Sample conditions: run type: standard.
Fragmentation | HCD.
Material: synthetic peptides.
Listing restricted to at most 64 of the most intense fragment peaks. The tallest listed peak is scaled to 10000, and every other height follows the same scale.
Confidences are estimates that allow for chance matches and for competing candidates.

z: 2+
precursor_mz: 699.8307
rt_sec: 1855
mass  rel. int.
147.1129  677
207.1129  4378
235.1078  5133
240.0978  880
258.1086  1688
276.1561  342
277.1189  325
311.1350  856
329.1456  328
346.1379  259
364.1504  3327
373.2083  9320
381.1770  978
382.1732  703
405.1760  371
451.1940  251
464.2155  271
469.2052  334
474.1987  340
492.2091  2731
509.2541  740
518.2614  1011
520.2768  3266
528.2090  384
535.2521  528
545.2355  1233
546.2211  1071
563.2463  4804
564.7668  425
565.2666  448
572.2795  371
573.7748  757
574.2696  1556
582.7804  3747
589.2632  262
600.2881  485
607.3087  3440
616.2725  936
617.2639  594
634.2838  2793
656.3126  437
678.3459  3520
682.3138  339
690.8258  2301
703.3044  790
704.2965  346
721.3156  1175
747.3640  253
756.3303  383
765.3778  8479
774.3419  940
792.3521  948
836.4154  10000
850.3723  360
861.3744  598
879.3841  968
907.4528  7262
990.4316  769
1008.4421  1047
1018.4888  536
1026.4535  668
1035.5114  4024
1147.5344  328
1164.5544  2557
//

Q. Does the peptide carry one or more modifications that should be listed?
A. Modifications to report: none.

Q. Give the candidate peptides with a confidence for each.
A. SFEQAASASFPEK (99%)

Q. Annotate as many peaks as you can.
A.
m/z 147.1129: y(1)
m/z 276.1561: y(2)
m/z 373.2083: y(3)
m/z 520.2768: y(4)
m/z 607.3087: y(5)
m/z 678.3459: y(6)
m/z 765.3778: y(7)
m/z 836.4154: y(8)
m/z 907.4528: y(9)
m/z 1035.5114: y(10)
m/z 518.2614: y(10)^2
m/z 1164.5544: y(11)
m/z 582.7804: y(11)^2
m/z 656.3126: y(12)^2
m/z 235.1078: b(2)
m/z 364.1504: b(3)
m/z 492.2091: b(4)
m/z 563.2463: b(5)
m/z 634.2838: b(6)
m/z 721.3156: b(7)
m/z 792.3521: b(8)
m/z 879.3841: b(9)
m/z 1026.4535: b(10)
m/z 747.3640: y(7)-18
m/z 1018.4888: y(10)-17
m/z 509.2541: y(10)-18^2
m/z 1147.5344: y(11)-17
m/z 573.7748: y(11)-18^2
m/z 574.2696: y(11)-17^2
m/z 346.1379: b(3)-18
m/z 474.1987: b(4)-18
m/z 545.2355: b(5)-18
m/z 546.2211: b(5)-17
m/z 616.2725: b(6)-18
m/z 703.3044: b(7)-18
m/z 774.3419: b(8)-18
m/z 861.3744: b(9)-18
m/z 1008.4421: b(10)-18
m/z 207.1129: a(2)
m/z 464.2155: a(4)
m/z 535.2521: a(5)
m/z 690.8258: precursor-18^2
m/z 240.0978: internal-EQ-18
m/z 258.1086: internal-EQ
m/z 277.1189: internal-FE
m/z 311.1350: internal-EQA-18
m/z 329.1456: internal-EQA
m/z 405.1760: internal-FEQ

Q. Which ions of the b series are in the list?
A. b2, b3, b4, b5, b6, b7, b8, b9 and b10.